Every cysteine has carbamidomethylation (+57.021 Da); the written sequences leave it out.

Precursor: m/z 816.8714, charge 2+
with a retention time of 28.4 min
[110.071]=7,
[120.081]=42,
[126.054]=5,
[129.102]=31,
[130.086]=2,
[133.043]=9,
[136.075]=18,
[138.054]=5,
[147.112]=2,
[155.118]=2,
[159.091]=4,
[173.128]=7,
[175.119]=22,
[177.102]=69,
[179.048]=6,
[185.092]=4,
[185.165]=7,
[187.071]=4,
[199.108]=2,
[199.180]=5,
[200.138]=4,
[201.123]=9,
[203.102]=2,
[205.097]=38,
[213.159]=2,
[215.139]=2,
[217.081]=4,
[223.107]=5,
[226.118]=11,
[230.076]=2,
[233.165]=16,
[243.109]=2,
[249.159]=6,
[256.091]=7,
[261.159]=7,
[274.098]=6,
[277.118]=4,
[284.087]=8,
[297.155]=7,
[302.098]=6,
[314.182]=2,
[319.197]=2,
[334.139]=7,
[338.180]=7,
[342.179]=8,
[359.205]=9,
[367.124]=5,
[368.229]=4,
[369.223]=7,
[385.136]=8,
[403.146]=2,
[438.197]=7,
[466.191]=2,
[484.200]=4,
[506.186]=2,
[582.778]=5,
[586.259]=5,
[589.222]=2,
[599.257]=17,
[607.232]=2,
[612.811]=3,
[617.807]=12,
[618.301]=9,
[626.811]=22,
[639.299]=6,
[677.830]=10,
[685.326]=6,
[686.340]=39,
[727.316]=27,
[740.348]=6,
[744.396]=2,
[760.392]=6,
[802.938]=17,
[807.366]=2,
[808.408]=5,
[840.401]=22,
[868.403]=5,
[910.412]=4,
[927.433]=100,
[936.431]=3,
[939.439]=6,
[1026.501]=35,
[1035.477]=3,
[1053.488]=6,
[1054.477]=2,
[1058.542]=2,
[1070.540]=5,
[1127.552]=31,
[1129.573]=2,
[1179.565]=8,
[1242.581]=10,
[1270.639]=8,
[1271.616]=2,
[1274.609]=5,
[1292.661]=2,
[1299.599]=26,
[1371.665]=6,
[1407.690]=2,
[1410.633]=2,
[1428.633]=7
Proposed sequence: GFEGDTVSLQCTYR (near certain, 99%)
Mods: only the fixed ones | Calculated mass: 1631.7250 Da | Bonds covered: 11 of 13 | Neutral mass: 1631.728 Da | Residues the ladder does not order: G1-F2, C11-T12
Marked peaks:
imm(F) 120.081
imm(C(cam)) 133.043
imm(Y) 136.075
internal-TV-CO 173.128
y(1)+ 175.119
a(2)+ 177.102
internal-EG 187.071
internal-TV 201.123
b(2)+ 205.097
internal-DT 217.081
internal-FE 277.118
internal-EGD-H2O 284.087
internal-EGD 302.098
b(3)+ 334.139
y(2)+ 338.180
internal-EGDT 403.146
b(5)+ 506.186
b(6)-H2O+ 589.222
y(4)+ 599.257
b(6)+ 607.232
y(5)+ 727.316
y(6)+ 840.401
y(7)-NH3+ 910.412
y(7)+ 927.433
y(8)+ 1026.501
y(9)+ 1127.552
y(10)+ 1242.581
y(11)+ 1299.599
y(12)-H2O+ 1410.633
y(12)+ 1428.633

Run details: The specimen is from Homo sapiens. Experimental condition: material: urine; clinical group: healthy; extract: protein fraction (ultrafiltration retentate, digested); fraction: fraction 3-5; method: LC-MS/MS, Q Exactive. Fragmentation was done with HCD.